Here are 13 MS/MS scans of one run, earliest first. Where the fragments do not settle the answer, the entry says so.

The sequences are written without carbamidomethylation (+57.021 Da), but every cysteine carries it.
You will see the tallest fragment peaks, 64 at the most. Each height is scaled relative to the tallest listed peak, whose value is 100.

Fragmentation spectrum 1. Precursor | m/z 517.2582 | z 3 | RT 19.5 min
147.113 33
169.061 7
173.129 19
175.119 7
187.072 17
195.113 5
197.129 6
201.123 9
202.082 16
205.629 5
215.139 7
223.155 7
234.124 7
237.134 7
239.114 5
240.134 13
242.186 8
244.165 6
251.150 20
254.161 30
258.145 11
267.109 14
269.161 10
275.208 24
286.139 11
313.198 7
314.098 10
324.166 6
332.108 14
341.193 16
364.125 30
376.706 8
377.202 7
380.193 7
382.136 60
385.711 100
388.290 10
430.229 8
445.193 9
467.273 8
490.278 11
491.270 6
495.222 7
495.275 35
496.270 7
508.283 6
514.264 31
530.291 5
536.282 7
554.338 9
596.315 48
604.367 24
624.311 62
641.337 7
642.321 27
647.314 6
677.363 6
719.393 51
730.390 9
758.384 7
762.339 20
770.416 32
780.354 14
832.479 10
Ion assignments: 147.113 y1; 169.061 b2-H2O; 187.072 b2; 258.145 a3; 286.139 b3; 341.193 internal PRS; 364.125 internal HED-H2O; 376.706 y7-H2O++; 377.202 y7-NH3++; 380.193 internal LHE; 382.136 internal HED; 385.711 y7++; 430.229 y4; 495.222 internal LHED; 536.282 b5; 624.311 y11-NH3++; 647.314 b6-H2O; 762.339 b7-H2O; 770.416 y7; 780.354 b7
Leading candidate: EGVLHEDPRSPGEK, probability 0.90

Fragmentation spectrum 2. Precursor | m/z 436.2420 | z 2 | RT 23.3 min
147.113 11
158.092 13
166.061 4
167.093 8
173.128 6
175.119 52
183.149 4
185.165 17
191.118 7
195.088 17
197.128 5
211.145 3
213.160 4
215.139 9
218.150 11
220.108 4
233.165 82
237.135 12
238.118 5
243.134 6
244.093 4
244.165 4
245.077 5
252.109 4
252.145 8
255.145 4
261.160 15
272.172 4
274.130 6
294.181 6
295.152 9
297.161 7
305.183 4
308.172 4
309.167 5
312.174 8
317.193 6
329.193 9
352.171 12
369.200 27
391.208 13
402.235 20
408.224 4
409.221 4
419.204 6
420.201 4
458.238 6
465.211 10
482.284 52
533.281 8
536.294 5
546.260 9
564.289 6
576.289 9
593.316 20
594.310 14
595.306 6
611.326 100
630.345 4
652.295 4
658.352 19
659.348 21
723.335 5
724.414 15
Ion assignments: 158.092 y1-NH3; 167.093 internal GH-CO; 175.119 y1; 195.088 internal GH; 215.139 internal IE-CO; 233.165 a2; 243.134 internal IE; 261.160 b2; 295.152 y2-NH3; 297.161 y5-H2O++; 308.172 internal LGH; 352.171 y3-NH3; 369.200 y3; 482.284 y4; 593.316 y5-H2O; 611.326 y5; 724.414 y6
Leading candidate: FIELGHR, probability 0.99

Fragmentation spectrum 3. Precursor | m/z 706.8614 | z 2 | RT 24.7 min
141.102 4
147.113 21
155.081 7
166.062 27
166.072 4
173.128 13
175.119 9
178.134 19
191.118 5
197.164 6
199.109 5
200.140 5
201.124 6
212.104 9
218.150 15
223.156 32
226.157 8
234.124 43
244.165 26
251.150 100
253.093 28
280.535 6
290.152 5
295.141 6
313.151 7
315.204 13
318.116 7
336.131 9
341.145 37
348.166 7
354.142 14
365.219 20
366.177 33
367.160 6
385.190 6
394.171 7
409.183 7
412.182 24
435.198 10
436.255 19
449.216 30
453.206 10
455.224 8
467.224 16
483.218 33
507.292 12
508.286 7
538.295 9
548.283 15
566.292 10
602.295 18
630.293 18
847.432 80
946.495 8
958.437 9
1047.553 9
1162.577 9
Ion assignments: 147.113 y1; 155.081 internal PG; 200.140 y2-H2O; 201.124 y2-NH3; 212.104 internal PGG; 218.150 y2; 223.156 a2; 251.150 b2; 253.093 internal HD; 290.152 internal AAF; 336.131 internal HDT-H2O; 341.145 internal PGGE; 348.166 b3-H2O; 354.142 internal HDT; 365.219 y3; 366.177 b3; 412.182 internal PGGEA; 436.255 y4; 449.216 b4-H2O; 453.206 internal HDTV; 467.224 b4; 483.218 internal PGGEAA; 507.292 y5; 538.295 a5; 548.283 b5-H2O; 566.292 b5; 847.432 y9; 946.495 y10; 1047.553 y11; 1162.577 y12
Leading candidate: LHDTVPGGEAAFAK, probability 0.99

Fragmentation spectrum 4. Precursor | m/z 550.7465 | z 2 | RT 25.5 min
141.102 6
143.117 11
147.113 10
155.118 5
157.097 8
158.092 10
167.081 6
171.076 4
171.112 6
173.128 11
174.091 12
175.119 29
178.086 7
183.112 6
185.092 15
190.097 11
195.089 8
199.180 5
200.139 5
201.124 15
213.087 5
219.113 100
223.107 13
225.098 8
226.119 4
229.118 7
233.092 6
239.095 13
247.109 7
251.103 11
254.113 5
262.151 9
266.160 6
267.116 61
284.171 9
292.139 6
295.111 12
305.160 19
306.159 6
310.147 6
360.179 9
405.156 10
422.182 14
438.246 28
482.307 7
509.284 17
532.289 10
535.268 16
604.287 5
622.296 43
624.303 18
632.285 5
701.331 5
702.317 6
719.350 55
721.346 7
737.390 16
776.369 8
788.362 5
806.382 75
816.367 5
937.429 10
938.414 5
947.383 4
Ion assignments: 157.097 internal SP-CO; 158.092 y1-NH3; 167.081 internal SP-H2O; 173.128 internal SL-CO; 175.119 y1; 183.112 internal SL-H2O; 185.092 internal SP; 201.124 internal SL; 262.151 y2; 267.116 a2; 295.111 b2; 360.179 y6++; 405.156 y3-NH3; 422.182 y3; 535.268 y4; 604.287 y5-H2O; 622.296 y5; 702.317 y6-NH3; 719.350 y6; 806.382 y7; 937.429 y8
Leading candidate: YMSPSLCSR, probability 0.99

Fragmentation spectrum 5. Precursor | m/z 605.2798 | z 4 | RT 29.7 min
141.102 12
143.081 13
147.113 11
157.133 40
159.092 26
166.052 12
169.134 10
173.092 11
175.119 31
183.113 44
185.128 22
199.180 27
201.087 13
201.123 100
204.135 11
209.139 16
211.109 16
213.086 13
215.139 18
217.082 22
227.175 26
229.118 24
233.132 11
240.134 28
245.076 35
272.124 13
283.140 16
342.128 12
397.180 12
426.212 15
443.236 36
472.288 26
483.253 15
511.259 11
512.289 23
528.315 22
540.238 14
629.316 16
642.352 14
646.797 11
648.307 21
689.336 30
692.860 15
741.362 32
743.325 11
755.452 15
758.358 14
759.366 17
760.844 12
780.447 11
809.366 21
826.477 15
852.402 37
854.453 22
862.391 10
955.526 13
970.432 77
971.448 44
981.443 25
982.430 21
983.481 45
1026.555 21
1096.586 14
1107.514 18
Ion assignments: 159.092 immonium W; 175.119 y1; 201.123 a2; 211.109 b2-H2O; 229.118 b2; 342.128 internal PDE; 426.212 y4-NH3; 443.236 y4; 629.316 y5; 646.797 y12++; 758.358 y6; 760.844 y14++; 809.366 y15++; 970.432 y8; 1107.514 y9
Leading candidate: EVDEAEKPLDGGAHPDEWPGNR, probability 0.90

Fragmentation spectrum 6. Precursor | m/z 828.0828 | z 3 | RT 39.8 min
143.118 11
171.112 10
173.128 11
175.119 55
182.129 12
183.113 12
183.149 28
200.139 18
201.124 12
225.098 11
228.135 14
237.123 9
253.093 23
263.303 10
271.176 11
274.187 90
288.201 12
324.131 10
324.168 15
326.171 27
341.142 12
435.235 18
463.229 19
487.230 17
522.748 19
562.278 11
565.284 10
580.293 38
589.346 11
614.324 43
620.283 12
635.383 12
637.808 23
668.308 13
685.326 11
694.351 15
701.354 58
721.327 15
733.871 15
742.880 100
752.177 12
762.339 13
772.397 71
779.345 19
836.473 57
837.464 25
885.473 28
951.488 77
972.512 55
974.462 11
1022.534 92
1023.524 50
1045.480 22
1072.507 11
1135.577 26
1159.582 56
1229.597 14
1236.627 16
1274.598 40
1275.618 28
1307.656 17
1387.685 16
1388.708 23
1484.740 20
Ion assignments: 175.119 y1; 200.139 a2; 228.135 b2; 274.187 y2; 324.131 internal ADH; 324.168 b3-H2O; 487.230 b9-H2O++; 522.748 b10-H2O++; 614.324 y5; 701.354 y6; 762.339 b7; 772.397 y7; 885.473 y8; 972.512 y9; 974.462 b19-H2O++; 1045.480 b10-NH3; 1135.577 y10; 1229.597 b12-NH3; 1236.627 y11; 1307.656 y12
Leading candidate: QVNPADHQTAIATYSLASPQDVR, probability 0.99

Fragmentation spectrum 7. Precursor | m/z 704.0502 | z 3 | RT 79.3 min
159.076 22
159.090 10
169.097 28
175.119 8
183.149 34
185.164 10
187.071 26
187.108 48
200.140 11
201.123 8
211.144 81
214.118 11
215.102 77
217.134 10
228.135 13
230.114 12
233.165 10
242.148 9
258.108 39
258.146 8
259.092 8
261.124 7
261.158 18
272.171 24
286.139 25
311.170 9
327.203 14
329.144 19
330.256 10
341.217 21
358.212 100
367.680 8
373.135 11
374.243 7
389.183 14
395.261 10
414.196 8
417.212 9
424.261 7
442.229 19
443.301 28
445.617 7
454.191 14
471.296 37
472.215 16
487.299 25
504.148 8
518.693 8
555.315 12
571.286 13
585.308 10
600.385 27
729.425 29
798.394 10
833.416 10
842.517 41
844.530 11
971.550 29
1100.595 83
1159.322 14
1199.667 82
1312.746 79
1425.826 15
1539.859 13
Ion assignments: 159.076 internal DA-CO; 175.119 y1; 187.071 internal DA; 187.108 a2; 200.140 internal NL-CO; 201.123 internal LS; 214.118 internal VN; 215.102 b2; 228.135 internal NL; 258.108 internal DAA; 258.146 a3; 259.092 internal EE; 272.171 y2; 286.139 b3; 327.203 internal VNL; 329.144 internal DVN; 341.217 internal NLL; 373.135 internal DAAD; 442.229 internal DVNL; 454.191 b5-H2O; 487.299 y4; 600.385 y5; 729.425 y6; 798.394 b8; 842.517 y7; 971.550 y8; 1100.595 y9; 1199.667 y10; 1312.746 y11; 1425.826 y12; 1539.859 y13
Leading candidate: VDAADVNLLVEELELSKPR, probability 0.99

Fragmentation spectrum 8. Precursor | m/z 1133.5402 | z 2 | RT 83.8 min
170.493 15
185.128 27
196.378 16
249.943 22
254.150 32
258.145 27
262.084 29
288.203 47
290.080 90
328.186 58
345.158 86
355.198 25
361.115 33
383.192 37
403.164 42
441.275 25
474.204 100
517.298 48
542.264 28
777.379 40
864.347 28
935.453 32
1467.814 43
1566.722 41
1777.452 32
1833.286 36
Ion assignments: 185.128 b2; 258.145 y2-NH3; 345.158 b3; 361.115 internal ACE; 403.164 internal CEI; 474.204 b4; 517.298 y4; 777.379 y6; 935.453 y8; 1566.722 y13
Leading candidate: LACEILTTNWESAMEELQK, probability 0.90

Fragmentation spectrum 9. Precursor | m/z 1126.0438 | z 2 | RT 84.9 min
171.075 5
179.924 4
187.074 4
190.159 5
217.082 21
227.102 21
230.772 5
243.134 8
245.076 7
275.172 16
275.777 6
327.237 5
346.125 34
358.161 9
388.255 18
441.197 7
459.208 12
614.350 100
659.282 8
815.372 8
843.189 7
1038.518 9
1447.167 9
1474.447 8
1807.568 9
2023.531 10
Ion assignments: 217.082 b2; 227.102 internal PE; 243.134 internal EL; 245.076 internal DE; 275.172 y3; 346.125 b3; 358.161 internal DEL; 388.255 y4; 441.197 b4-H2O; 459.208 b4; 614.350 y6
Leading candidate: TDELVSMLENYGEGVPEIGAK, probability 0.90

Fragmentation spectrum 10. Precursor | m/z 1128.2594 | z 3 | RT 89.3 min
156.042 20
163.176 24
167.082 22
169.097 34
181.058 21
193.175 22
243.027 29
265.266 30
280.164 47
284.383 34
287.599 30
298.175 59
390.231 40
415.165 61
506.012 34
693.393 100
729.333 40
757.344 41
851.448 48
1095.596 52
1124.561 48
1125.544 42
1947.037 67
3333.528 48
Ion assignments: 280.164 internal PSL-H2O; 298.175 internal PSL; 415.165 internal PAMD; 693.393 y6; 851.448 y8; 1095.596 y10; 1124.561 b11; 1947.037 y18
Leading candidate: VPAMDELAPSLIAQPTVSPLQEMLSAPSSFKK, probability 0.60

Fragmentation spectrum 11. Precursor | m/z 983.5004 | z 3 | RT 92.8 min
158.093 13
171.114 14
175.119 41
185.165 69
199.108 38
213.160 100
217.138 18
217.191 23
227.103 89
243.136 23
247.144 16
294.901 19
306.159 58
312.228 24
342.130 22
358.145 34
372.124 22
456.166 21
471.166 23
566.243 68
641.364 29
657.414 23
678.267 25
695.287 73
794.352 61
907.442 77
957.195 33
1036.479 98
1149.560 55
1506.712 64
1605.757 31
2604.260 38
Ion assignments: 158.093 y1-NH3; 175.119 y1; 185.165 a2; 199.108 internal PE-CO; 213.160 b2; 227.103 internal PE; 243.136 internal LE; 247.144 internal VF; 306.159 y2; 312.228 b3; 342.130 internal EDP; 358.145 internal PEM; 566.243 y4; 678.267 y5-NH3; 695.287 y5; 794.352 y6; 907.442 y7; 1036.479 y8; 1149.560 y9; 1506.712 y12
Leading candidate: IVVFVNKVDALEDPEMLELVEMEMR, probability 0.90

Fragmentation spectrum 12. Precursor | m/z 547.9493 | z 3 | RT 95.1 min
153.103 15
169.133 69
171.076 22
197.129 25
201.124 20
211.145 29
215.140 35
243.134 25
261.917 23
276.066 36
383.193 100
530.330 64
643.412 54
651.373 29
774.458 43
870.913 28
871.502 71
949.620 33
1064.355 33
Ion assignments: 276.066 b2; 383.193 internal PVAD; 530.330 y4; 643.412 y5; 774.458 y6; 871.502 y7
Leading candidate: DCPVADLPMLEILR, probability 0.90

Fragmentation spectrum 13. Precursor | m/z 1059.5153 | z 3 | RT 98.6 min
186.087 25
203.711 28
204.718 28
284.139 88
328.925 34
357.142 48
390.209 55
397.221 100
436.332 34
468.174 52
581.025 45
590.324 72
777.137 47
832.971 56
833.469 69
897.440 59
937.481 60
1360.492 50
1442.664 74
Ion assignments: 186.087 b2; 357.142 internal PSGD; 390.209 y4; 397.221 internal IPW; 590.324 y6; 937.481 y9; 1442.664 y13
Leading candidate: GQQPSGDLIPWLVSQQFQDDEFASLSGAR, probability 0.60

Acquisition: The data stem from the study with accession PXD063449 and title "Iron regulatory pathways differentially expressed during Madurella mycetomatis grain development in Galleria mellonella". The sample derives from Madurella mycetomatis. Recorded for this sample: strain: MM55; material: mycelia; treatment: iron limitation; time: 7 days; medium: iron-deplete yeast nitrogen base with glucose and glutamine, pH 6.5; extract: SDS lysate, FASP tryptic digest. Digest: trypsin. Data were collected with HCD fragmentation on Q Exactive.